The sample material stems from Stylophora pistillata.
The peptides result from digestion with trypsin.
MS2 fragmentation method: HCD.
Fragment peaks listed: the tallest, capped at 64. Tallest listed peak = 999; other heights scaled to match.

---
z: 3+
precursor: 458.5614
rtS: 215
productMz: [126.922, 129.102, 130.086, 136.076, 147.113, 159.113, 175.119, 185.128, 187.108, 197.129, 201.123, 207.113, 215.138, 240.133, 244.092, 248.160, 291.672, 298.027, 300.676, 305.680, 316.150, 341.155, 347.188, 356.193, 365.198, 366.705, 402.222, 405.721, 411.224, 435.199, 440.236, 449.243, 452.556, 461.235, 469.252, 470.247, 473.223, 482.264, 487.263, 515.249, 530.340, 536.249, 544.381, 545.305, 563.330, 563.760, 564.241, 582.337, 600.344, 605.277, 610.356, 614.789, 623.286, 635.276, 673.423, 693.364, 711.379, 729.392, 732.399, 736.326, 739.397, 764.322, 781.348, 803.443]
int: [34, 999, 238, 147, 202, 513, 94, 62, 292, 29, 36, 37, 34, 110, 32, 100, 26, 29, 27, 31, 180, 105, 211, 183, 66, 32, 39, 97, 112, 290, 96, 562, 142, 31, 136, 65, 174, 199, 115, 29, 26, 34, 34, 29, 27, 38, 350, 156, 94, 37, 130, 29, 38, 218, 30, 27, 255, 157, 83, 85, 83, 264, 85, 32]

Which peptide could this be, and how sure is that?
RYDEAEKAYTK
Match confidence: 99%
Close rivals: -

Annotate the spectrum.
m/z 129.102: y1-H2O
m/z 130.086: y1-NH3
m/z 136.076: Imm-Y
m/z 147.113: y1
m/z 248.160: y2
m/z 305.680: y5++
m/z 405.721: y7++
m/z 411.224: y3
m/z 435.199: b3
m/z 452.556: precursor-H2O+++
m/z 461.235: y8-H2O++
m/z 470.247: y8++
m/z 473.223: b8-H2O++
m/z 482.264: y4
m/z 536.249: a4
m/z 563.760: b9++
m/z 564.241: b4
m/z 605.277: b10-H2O++
m/z 610.356: y5
m/z 635.276: b5
m/z 736.326: a6
m/z 739.397: y6
m/z 764.322: b6